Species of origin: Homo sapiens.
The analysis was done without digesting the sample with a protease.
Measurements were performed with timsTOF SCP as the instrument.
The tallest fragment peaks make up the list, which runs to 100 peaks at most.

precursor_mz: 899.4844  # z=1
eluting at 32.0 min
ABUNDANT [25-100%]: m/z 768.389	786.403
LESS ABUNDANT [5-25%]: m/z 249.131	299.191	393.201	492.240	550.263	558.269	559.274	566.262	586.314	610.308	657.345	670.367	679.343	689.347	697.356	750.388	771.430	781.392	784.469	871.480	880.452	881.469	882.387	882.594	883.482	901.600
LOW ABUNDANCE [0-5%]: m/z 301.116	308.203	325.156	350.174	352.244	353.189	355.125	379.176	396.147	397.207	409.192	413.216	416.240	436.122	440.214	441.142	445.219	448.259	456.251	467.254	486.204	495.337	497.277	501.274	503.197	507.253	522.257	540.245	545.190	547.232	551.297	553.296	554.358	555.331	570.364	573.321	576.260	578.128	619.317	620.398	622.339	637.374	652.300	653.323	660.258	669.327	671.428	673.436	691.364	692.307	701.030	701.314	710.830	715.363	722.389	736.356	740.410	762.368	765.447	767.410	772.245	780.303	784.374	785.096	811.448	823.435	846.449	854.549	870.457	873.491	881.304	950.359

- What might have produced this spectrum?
  LPPASSGSAL (99%)

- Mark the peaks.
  [(308.203, "b(3)"), (440.214, "int. PPASS"), (448.259, "b(5)-H2O"), (553.296, "b(6)"), (610.308, "b(7)"), (679.343, "b(8)-H2O"), (689.347, "y(8)"), (697.356, "b(8)"), (750.388, "b(9)-H2O"), (768.389, "b(9)"), (786.403, "y(9)"), (881.469, "prec-H2O")]

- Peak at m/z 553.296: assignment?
  Peak m/z 553.296 -> b(6): the first 6 residues (LPPASS), charge 1+.

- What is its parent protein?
  Cullin-associated NEDD8-dissociated protein 1 (CAND1, Q86VP6), residues 117 to 126.

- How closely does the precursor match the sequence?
  The calculated value is m/z 899.4833, and the resulting error is +1.3 ppm.

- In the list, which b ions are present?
  b3, b6, b7, b8 and b9.